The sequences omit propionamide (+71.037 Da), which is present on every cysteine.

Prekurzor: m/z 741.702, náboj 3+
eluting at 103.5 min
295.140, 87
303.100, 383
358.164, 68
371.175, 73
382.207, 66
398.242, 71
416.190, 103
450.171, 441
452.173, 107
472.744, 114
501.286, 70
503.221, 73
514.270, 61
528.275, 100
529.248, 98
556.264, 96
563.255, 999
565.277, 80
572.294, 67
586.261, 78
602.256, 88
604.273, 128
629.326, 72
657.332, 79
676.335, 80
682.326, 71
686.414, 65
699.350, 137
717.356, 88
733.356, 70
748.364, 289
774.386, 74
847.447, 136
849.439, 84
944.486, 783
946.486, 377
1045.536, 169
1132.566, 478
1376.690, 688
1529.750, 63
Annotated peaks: y6+ = 748.364, y7+ +V = 847.447, y8+ +P = 944.486, y8++ = 472.744, y9+ +T = 1045.536, y10+ +S = 1132.566, y12+ +PF = 1376.690, y14++ +GN = 774.386, b2+ +(+42.01)-ME = 303.100, b3+ +F = 450.171, b4+ +L = 563.255, b5+ +L = 676.335, b6+ +G = 733.356, y9-H2O++ = 514.270, y14-H2O+ = 1529.750, internal-LGNP = 382.207, internal-LLGN = 398.242, internal-GNPF = 416.190, internal-PFSTPV = 629.326
ID: (+42.01)-MEFLLGNPFSTPVGQCLEK
Confidence: 99%
Formula: C100H155N23O30S2 | Calculated mass: 2222.0752 Da | Matched intensity: 71% | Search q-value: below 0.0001 | Taxon: Homo sapiens | Stretches of unproven order: M1-E2, P8-F9, G14-K19

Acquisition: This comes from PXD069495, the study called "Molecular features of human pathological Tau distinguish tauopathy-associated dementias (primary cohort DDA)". The sample is from Homo sapiens. Conditions of this sample: material: cerebral cortex; clinical group: Alzheimer disease; extract: sarkosyl-insoluble fraction. The digestion used trypsin. The instrument was timsTOF Pro.